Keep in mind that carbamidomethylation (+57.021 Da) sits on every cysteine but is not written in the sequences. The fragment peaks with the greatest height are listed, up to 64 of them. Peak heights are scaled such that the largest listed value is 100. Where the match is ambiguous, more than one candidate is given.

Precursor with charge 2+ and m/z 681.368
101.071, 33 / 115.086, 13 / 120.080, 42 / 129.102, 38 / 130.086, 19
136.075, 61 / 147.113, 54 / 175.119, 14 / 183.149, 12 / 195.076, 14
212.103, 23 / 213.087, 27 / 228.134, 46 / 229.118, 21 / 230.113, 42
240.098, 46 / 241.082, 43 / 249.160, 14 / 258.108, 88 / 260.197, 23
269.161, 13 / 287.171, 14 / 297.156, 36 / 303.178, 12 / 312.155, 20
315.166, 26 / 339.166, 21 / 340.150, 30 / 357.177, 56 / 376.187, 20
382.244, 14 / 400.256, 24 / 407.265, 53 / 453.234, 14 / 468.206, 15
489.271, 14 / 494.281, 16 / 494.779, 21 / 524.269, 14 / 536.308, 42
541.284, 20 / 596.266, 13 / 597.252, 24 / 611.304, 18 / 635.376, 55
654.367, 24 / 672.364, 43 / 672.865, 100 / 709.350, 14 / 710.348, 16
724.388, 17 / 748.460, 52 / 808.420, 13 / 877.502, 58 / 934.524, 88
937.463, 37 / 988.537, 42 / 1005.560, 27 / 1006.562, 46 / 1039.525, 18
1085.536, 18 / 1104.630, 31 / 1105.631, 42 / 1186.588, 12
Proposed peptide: QEVQEIVEFLK
Conf.: almost certain
Molecular formula: C62H100N14O20
Matched intensity: 59%
Species: Prevotella intermedia
Measured neutral mass: 1360.721 Da
Residues whose order the peaks leave open: Q1-E2
Labelled peaks:
101.071,a1
120.080,imm. F
129.102,y1-H2O
130.086,y1-NH3
147.113,y1
229.118,int(EV)
230.113,a2
240.098,b2-H2O
241.082,b2-NH3
258.108,b2
260.197,y2
339.166,b3-H2O
340.150,b3-NH3
357.177,b3
376.187,int(VEF)
407.265,y3
468.206,b4-NH3
489.271,int(IVEF)
494.281,y8-H2O(2+)
536.308,y4
596.266,b5-H2O
597.252,b5-NH3
635.376,y5
672.364,precursor-H2O(2+)
709.350,b6-H2O
748.460,y6
808.420,b7-H2O
877.502,y7
937.463,b8-H2O
988.537,y8-NH3
1005.560,y8
1104.630,y9
1105.631,y9 M+1
Probably mixed in: IGGSIPIISTFEK (2+), giving b3 228.134, b4 315.166, y4 524.269, y5 611.304, y6 724.388, y8 934.524

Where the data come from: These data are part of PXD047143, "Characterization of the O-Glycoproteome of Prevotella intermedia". organism=Prevotella intermedia ATCC 25611 = DSM 20706. The sample: strain: ATCC 25611. Protease used: trypsin. Acquisition was done on Orbitrap Fusion Lumos.